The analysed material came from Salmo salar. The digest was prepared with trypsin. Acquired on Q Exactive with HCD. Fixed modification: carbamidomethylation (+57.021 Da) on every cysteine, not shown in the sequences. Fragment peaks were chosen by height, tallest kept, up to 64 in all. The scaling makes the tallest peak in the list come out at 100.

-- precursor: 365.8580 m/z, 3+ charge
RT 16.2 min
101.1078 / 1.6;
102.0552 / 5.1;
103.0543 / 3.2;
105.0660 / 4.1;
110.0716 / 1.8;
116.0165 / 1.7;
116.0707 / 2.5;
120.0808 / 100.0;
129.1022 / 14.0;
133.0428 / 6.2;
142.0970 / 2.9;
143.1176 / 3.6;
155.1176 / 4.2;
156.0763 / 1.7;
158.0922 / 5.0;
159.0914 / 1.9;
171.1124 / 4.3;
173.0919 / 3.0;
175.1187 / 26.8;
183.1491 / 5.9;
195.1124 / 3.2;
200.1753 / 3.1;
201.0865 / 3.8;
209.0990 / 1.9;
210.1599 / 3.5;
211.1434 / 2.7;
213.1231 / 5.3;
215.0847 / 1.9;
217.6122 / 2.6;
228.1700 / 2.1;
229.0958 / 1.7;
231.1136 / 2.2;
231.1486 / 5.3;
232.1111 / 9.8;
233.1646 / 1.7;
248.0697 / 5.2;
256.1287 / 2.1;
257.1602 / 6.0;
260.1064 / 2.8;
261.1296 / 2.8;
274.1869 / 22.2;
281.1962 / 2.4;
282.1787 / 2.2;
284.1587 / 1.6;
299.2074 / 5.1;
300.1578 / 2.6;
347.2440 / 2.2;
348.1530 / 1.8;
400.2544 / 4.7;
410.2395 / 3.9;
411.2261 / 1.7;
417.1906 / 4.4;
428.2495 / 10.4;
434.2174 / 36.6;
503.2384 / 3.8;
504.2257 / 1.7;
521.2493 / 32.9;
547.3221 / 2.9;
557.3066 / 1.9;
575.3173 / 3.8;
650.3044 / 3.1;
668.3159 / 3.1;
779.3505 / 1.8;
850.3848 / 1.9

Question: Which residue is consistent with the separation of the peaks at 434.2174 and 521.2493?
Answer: Between the peaks lies a gap of 87.0319, matching serine (S), for which the residue mass is 87.0320.

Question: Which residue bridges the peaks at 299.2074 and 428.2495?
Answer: Here the gap is 129.0421, a match for glutamate (E) with its residue mass of 129.0426.

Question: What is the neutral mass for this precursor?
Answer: Mass (neutral) 1094.552 Da, computed as (m/z − 1.00728) × 3.

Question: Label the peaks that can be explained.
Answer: 175.1187: y1, 274.1869: y2, 434.2174: y3, 217.6122: y3(2+), 521.2493: y4, 261.1296: y4(2+), 668.3159: y5, 228.1700: b2, 299.2074: b3, 428.2495: b4, 575.3173: b5, 158.0922: y1-17, 257.1602: y2-17, 417.1906: y3-17, 209.0990: y3-17(2+), 503.2384: y4-18, 504.2257: y4-17, 650.3044: y5-18, 779.3505: y6-18, 850.3848: y7-18, 210.1599: b2-18, 211.1434: b2-17, 281.1962: b3-18, 282.1787: b3-17, 410.2395: b4-18, 411.2261: b4-17, 557.3066: b5-18, 101.1078: a1, 200.1753: a2, 400.2544: a4, 547.3221: a5, 143.1176: internal-VA-28, 171.1124: internal-VA, 173.0919: internal-AE-28, 201.0865: internal-AE, 232.1111: internal-CV-28, 248.0697: internal-SC, 260.1064: internal-CV, 348.1530: internal-AEF, 102.0552: imm E, 120.0808: imm F, 133.0428: imm C(cam)

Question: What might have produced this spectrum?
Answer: KVAEFSCVR
Probability correct: 0.99

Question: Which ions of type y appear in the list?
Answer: y1, y2, y3, y4 and y5.

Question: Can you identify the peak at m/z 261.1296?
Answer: You are looking at y4(2+) at m/z 261.1296, which corresponds to the last 4 residues (SCVR), charge 2+.

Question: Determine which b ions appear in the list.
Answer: b2, b3, b4 and b5.

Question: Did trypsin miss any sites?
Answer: 1, on the C-terminal side of K1.